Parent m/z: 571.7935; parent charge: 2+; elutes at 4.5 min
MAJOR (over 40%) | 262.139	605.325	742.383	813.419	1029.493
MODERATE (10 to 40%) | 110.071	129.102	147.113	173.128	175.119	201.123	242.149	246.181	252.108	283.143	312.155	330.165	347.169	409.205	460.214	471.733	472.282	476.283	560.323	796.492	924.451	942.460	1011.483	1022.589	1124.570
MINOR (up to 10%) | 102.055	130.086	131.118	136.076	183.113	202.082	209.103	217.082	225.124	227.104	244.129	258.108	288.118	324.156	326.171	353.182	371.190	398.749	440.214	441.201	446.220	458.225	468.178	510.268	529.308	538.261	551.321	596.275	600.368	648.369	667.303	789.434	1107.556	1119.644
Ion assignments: 175.119 -> y1 +R, 476.283 -> y4 +SLT, 605.325 -> y5 +E, 742.383 -> y6 +H, 813.419 -> y7 +A, 942.460 -> y8 +E, 471.733 -> y8^2, 1029.493 -> y9 +S, 201.123 -> b2 +LS, 330.165 -> b3 +E, 538.261 -> b5 +AH, 667.303 -> b6 +E, 924.451 -> y8-H2O, 1011.483 -> y9-H2O, 183.113 -> b2-H2O, 312.155 -> b3-H2O, 173.128 -> a2, 510.268 -> a5, 209.103 -> AH internal, 217.082 -> SE internal, 288.118 -> SEA internal, 102.055 -> immonium E, 110.071 -> immonium H
ID: LSEAHESLTR
Probability correct: 0.99
Modified residues: none | Chemical formula: C47H79N15O18 | Calculated monoisotopic mass: 1141.5728 Da | Precursor error: -0.3 ppm | Bonds covered: 7 of 9 | Measured neutral mass: 1141.572 Da | Residues the ladder does not order: S7-T9

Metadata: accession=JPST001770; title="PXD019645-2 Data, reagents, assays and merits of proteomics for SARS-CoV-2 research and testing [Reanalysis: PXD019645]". Peptides were generated by digestion with trypsin. Which instrument? Orbitrap Fusion Lumos.